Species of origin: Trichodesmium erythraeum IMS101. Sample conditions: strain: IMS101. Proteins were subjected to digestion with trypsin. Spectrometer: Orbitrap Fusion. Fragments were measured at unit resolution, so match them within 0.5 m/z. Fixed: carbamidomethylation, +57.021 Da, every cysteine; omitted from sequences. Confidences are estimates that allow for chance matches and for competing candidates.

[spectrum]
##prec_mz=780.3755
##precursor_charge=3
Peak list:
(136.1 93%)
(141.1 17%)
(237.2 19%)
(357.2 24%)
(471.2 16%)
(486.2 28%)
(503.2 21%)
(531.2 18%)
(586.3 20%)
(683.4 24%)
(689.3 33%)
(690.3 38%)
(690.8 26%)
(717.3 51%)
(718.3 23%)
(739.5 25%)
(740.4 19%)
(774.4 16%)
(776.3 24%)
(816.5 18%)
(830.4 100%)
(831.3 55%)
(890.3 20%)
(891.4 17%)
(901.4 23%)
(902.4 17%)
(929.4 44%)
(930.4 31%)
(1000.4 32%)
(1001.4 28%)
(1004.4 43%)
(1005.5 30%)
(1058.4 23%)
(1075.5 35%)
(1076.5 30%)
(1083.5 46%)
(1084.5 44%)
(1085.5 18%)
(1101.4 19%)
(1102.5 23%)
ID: VFSDHMLVATYANNSWQEVK
Est. probability: 0.99
PTMs: none; Formula: C105H155N27O32S; Calculated monoisotopic mass: 2338.1052 Da; Error: -0.2 ppm; Explained intensity: 70%; Cleavages seen: 12 of 19; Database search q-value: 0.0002; Protein: branched-chain-amino-acid transaminase (Tery_0889, Q117N4); Measured neutral mass: 2338.105 Da
Matched peaks:
136.1 immonium Y
357.2 y3-H2O
486.2 y4-NH3
503.2 y4
586.3 b5
689.3 y5
717.3 b6
718.3 b6 M+1
774.4 p-H2O³⁺
776.3 y6
830.4 b7
831.3 b7 M+1
890.3 y7
901.4 a8
929.4 b8
930.4 b8 M+1
1000.4 b9
1004.4 y8
1005.5 y8 M+1
1058.4 y9-NH3
1075.5 y9
1076.5 y9 M+1
1083.5 b10-H2O
1101.4 b10